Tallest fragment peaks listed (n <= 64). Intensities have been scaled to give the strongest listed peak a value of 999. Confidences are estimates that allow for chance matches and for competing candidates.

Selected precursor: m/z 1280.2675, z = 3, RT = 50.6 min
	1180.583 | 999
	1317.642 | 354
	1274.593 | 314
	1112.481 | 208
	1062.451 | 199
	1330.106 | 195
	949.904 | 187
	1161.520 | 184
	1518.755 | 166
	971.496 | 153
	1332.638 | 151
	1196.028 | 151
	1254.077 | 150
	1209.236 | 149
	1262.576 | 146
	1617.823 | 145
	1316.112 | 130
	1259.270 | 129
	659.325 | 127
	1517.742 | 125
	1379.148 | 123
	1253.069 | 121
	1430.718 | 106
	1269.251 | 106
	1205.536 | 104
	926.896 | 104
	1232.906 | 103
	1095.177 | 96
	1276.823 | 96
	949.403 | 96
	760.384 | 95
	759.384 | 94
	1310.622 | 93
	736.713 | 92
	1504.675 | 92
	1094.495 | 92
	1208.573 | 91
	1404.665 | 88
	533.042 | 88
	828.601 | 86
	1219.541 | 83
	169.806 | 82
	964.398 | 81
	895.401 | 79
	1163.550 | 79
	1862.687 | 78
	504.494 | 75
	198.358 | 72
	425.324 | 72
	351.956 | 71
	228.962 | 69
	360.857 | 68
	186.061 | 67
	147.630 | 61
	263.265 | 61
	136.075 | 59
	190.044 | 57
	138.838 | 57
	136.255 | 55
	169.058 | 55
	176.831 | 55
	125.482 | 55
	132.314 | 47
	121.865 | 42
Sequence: TDEVLC[Carbamidomethyl]LNHHIC[Carbamidomethyl]C[Carbamidomethyl]SGTPEVVSLHPEFISMFGPR
Reliability: probable, 90%
Competing matches: -
Precursor mass error: +1.9 ppm
Backbone bonds with an ion: 9 of 32
Taxon: Escherichia coli
Measured neutral mass: 3837.781 Da
Matched peaks:
659.33  y11^2+
759.38  y13^2+
949.40  b16^2+
949.90  b16^2+ iso1
971.50  y17^2+
1062.45  b18^2+
1161.52  b20^2+
1163.55  y10-NH3
1180.58  y10
1196.03  b21-H2O^2+
1219.54  b10
1253.07  b22-NH3^2+
1254.08  y22^2+
1274.59  p-NH3^3+
1310.62  y23^2+
1317.64  y11
1330.11  b23^2+
1332.64  b11
1379.15  y24^2+
1430.72  y12
1517.74  y13
1518.76  y13 iso1

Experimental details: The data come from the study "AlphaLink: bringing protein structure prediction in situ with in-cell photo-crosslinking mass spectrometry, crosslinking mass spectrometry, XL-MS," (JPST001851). Sample origin: Escherichia coli. Sample conditions: run type: fraction series; strain: K12; material: cells; treatment: photo-leucine labelling and in-cell UV crosslinking; dose: 0.75 mM photo-leucine; time: 22 h growth; medium: M9 minimal medium with 0.2% glucose; extract: membrane fraction, crosslinked peptides enriched by SCX and SEC; fraction: SCX20_SEC6. Cleaved with trypsin. Mass spectrometer used: Orbitrap Fusion Lumos.